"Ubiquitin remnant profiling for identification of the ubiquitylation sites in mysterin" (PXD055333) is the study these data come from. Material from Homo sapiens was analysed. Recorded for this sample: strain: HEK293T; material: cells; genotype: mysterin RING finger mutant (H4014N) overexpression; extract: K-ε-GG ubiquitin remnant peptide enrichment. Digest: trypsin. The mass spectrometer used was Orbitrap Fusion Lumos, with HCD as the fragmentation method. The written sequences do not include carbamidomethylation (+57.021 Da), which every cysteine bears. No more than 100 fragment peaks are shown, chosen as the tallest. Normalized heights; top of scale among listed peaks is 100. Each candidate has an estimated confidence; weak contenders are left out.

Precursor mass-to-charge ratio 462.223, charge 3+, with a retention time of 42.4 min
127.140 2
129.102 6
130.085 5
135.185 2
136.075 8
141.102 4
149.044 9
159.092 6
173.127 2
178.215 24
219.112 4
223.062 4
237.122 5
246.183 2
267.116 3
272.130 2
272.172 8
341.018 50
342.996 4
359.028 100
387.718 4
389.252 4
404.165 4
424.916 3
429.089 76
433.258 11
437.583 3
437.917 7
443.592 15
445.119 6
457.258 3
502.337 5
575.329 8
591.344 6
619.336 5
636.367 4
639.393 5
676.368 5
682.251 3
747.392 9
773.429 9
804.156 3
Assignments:
ion	m/z
y(4)	575.329
y(5)	676.368
y(6)	773.429
immonium Y	136.075
ID: TTYMDPTGK[+114.0429]TR (90%)
Modified residues: a diglycine remnant of ubiquitin on K9 | Molecular formula: C57H93N17O21S | Calculated mass: 1383.6453 Da | Share of listed intensity explained: 7% | Backbone bonds with an ion: 3 of 10 | Protein's organism: Homo sapiens | Precursor neutral mass: 1383.647 Da | Order taken from the database: T1-D5, G8-R11